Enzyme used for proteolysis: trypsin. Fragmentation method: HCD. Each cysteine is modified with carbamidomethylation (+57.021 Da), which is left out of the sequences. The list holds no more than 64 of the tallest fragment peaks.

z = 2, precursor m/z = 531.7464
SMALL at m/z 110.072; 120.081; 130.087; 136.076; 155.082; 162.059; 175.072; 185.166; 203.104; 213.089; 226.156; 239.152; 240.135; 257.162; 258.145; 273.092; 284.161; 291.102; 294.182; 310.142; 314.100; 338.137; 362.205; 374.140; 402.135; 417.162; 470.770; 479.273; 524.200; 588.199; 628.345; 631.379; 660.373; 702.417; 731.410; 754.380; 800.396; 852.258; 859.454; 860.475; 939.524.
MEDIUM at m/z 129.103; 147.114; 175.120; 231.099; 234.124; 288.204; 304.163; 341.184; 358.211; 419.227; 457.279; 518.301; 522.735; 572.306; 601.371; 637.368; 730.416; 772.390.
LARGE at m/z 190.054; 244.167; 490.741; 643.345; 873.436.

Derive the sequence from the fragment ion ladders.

The precursor at m/z 531.7464, charge 2+, has a neutral mass of 1061.478 Da.

Start at 19.018 (water plus a proton) and follow the y series from the C-terminus:
y1 147.114: +128.096 = K
y2 244.167: +97.053 = P
y3 358.211: +114.044 = N
y4 457.279: +99.068 = V
y5 572.306: +115.027 = D
y6 643.345: +71.039 = A
y7 772.390: +129.045 = E
y8 873.436: +101.046 = T
MH+ minus the last y ion: 189.05 = M(+15.99) with the terminal +42.01

b ions in order from the N-terminus, measured from a proton (1.007):
b1 190.054: +189.047 = M(+15.99) with the terminal +42.01
b2 291.102: +101.048 = T

Matched to (ac)-M(ox)TEADVNPK, 1061.470 Da calc.

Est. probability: 99%
Peak identities:
129.103 y1-H2O
130.087 y1-NH3
147.114 y1
162.059 a1
190.054 b1
203.104 TE-CO internal
213.089 TE-H2O internal
226.156 y2-H2O
231.099 TE internal
244.167 y2
273.092 b2-H2O
291.102 b2
341.184 y3-NH3
358.211 y3
402.135 b3-H2O
417.162 TEAD internal
457.279 y4
522.735 precursor-H2O 2+
572.306 y5
588.199 b5-H2O
643.345 y6
754.380 y7-H2O
772.390 y7
873.436 y8